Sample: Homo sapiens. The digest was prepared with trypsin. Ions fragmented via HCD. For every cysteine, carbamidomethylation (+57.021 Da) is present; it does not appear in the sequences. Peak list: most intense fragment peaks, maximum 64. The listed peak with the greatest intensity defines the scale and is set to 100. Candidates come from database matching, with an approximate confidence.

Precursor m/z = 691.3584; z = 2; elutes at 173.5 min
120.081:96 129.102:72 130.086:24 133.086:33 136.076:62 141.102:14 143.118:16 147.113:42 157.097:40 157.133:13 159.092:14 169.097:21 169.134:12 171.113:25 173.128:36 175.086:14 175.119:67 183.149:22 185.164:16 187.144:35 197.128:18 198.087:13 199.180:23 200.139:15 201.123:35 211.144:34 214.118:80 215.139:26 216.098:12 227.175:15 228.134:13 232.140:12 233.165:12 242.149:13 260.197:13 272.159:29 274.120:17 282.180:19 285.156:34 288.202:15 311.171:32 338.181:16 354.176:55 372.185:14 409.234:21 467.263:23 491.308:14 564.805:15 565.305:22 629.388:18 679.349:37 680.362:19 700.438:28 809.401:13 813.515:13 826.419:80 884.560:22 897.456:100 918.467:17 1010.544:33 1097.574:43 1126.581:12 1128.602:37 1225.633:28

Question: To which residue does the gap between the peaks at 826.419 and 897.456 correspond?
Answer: The observed gap, 71.037, agrees with the residue mass of alanine (A), 71.037.

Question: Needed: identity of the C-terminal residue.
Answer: Arginine, written R.

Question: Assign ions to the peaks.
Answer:
y_1+ 175.119
y_2+ 338.181
y_4+ 565.305
y_5+ 679.349
y_6+ 826.419
y_7+ 897.456
y_8+ 1010.544
y_9+ 1097.574
y_11+ 1225.633
b_1+ 157.097
b_2+ 214.118
b_3+ 285.156
b_4+ 372.185
y_6-NH3+ 809.401
b_4-H2O+ 354.176
b_5-H2O+ 467.263
a_1+ 129.102
int SL-CO 173.128
int GAS-H2O 198.087
int NI-CO 200.139
int SL 201.123
int GAS 216.098
int NI 228.134
int ASL 272.159
imm(F) 120.081
imm(Y) 136.076

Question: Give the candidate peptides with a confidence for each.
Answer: (+43.01)-LGASLAFNNIYR, confident, 99%